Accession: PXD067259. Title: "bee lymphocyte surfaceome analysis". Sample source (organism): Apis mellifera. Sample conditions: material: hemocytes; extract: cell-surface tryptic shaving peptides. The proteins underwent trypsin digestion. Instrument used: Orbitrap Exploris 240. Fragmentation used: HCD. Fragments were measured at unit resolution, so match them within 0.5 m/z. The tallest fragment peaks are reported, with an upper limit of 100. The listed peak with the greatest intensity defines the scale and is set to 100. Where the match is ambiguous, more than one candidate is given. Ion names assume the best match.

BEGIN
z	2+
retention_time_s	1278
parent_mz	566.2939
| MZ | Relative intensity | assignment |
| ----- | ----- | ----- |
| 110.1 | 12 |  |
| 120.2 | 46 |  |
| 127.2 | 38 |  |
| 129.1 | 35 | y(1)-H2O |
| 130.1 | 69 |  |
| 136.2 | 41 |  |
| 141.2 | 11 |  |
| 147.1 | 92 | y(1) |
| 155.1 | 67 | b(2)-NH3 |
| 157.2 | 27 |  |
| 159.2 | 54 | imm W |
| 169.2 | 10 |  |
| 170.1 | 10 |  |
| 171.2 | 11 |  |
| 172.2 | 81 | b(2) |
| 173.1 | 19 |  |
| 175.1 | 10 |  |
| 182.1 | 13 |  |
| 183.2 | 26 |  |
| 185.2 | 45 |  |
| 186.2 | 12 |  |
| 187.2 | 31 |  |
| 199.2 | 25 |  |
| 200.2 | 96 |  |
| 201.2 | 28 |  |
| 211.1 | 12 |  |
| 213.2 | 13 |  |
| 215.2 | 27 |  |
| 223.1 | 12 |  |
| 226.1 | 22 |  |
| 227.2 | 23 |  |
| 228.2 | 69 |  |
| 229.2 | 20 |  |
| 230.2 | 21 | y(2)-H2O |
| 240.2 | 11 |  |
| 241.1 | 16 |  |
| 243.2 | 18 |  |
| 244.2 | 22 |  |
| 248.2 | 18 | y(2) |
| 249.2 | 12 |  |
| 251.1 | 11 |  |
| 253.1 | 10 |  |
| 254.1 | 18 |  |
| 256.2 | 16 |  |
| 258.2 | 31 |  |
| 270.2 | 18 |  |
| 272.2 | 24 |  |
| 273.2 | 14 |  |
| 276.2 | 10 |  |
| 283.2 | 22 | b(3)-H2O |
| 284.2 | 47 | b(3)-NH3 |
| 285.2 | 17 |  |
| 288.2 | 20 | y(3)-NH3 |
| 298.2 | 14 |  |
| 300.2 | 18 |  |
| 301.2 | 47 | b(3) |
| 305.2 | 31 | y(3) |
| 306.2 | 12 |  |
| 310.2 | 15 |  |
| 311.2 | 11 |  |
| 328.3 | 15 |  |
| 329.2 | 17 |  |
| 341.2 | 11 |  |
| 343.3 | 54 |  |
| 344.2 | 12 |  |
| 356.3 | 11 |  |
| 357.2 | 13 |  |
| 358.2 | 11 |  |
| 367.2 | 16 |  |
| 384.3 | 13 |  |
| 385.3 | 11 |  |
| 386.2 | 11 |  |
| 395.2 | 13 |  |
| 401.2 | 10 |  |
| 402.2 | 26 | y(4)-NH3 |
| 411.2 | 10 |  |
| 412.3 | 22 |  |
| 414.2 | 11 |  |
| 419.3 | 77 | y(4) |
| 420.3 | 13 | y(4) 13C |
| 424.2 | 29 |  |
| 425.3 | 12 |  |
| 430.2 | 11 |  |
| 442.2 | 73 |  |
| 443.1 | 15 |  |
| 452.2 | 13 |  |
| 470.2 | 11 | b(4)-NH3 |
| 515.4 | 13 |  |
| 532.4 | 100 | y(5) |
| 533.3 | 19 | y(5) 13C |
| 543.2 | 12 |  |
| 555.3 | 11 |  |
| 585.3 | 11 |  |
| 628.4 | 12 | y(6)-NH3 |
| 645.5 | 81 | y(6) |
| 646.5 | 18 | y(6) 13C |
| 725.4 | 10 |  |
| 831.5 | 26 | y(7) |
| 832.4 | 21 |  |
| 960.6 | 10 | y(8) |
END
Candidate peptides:
- GNEWIINGTK (high)
Mods: none
Formula: C50H78N14O16
Theoretical neutral mass: 1130.5720 Da
Intensity explained: 37%
Organism: Apis mellifera
Neutral mass: 1130.573 Da
Order not fixed by the main ion series: G1-N2